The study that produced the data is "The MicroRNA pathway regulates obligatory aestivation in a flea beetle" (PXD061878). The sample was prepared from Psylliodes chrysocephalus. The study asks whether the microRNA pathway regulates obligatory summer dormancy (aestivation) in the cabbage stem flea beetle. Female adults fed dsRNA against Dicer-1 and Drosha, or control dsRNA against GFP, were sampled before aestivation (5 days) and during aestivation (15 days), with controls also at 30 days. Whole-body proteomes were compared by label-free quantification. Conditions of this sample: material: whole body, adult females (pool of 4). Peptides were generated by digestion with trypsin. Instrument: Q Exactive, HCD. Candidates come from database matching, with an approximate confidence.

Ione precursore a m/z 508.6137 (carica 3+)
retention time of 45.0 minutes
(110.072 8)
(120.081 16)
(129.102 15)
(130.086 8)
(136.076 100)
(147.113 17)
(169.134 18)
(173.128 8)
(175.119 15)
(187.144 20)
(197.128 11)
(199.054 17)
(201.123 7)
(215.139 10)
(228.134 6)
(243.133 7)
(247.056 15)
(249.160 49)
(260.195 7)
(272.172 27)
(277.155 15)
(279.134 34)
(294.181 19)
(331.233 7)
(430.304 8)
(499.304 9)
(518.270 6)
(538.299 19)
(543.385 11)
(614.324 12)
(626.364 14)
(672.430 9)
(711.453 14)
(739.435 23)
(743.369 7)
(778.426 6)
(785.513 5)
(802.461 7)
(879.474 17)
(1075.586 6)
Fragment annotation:
110.072,imm. H
120.081,imm. F
129.102,y(1)-H2O
130.086,y(1)-NH3
136.076,imm. Y
147.113,y(1)
169.134,int PV-CO
173.128,int VT-CO
197.128,int PV
201.123,int VT
249.160,a(2)
277.155,b(2)
518.270,y(4)
538.299,y(9) 2+
614.324,y(5)-NH3
778.426,y(6)
879.474,y(7)
1075.586,y(9)
Suggested sequence: YLATPVTFIHAYK, near certain, 99%
Modifications: none; Formula: C75H110N16O18; Theoretical neutral mass: 1522.8184 Da; Mass error: +0.6 ppm; Matched intensity: 53%; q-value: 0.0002; Neutral mass: 1522.819 Da